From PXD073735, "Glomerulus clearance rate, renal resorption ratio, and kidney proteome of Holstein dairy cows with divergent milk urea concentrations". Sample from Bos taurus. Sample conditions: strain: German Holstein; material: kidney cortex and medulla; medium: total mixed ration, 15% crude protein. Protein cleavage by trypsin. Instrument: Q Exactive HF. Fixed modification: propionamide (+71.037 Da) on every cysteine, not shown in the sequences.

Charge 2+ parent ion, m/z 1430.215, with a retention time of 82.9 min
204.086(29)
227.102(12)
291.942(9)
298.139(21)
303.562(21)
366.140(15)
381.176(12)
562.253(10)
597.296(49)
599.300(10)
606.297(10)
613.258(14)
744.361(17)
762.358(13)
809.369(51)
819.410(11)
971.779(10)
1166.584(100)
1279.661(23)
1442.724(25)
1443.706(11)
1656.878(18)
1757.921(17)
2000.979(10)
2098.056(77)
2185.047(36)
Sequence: YPEATLSPGWTTLYLPLFPDGTYTR (0.90)
Chemical formula: C136H195N29O39 | Monoisotopic mass: 2858.4167 Da | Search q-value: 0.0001 | Protein match: Protein FAM151A (FAM151A, F1N3E9) | Taxon: Bos taurus | Residues the ladder does not order: Y1-T5, G9-W10, T12-L13, P16-F18, P19-D20, G21-R25
Annotation: int. PE = 227.102, int. PEA = 298.139, b5 = 562.253, y5 = 597.296, int. PEATLS = 599.300, b7-H2O = 744.361, b7 = 762.358, y7 = 809.369, y10 = 1166.584, y11 = 1279.661, y12 = 1442.724, y14 = 1656.878, y15 = 1757.921, y17 = 2000.979, y18 = 2098.056, y19 = 2185.047